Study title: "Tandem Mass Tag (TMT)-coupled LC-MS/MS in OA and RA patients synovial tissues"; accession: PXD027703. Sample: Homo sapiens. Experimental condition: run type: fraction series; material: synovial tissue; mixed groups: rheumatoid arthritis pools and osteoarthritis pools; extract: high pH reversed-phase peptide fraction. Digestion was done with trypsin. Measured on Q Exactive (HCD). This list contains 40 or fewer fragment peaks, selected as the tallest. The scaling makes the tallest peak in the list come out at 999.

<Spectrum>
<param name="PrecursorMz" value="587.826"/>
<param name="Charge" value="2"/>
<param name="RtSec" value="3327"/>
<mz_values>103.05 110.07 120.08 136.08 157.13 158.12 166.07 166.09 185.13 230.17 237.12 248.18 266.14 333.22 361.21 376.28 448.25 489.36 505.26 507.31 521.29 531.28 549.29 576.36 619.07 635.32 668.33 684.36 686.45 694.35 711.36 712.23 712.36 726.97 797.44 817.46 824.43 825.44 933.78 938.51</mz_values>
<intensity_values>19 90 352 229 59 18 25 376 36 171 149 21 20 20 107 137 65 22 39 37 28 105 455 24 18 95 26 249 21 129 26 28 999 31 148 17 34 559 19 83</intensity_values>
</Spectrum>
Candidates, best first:
1. (+229.16)-MSTYLLAF, probability 99%
Mods: a TMT 6/10/11-plex tag on the N-terminus
Calculated monoisotopic mass: 1173.6307 Da
Share of listed intensity explained: 83%
Backbone bonds with an ion: 7 of 7
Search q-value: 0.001
Source protein: Aminopeptidase N (ANPEP, P15144)
Organism: Homo sapiens
Precursor neutral mass: 1173.637 Da
Annotated peaks: 120.08 (imm F), 136.08 (imm Y), 157.13 (internal-LA-CO), 166.09 (y(1)), 185.13 (internal-LA), 230.17 (whole tag), 237.12 (y(2)), 333.22 (a(1)), 361.21 (b(1)), 448.25 (b(2)), 521.29 (a(3)), 531.28 (b(3)-H2O), 549.29 (b(3)), 684.36 (a(4)), 694.35 (b(4)-H2O), 712.36 (b(4)), 797.44 (a(5)), 825.44 (b(5))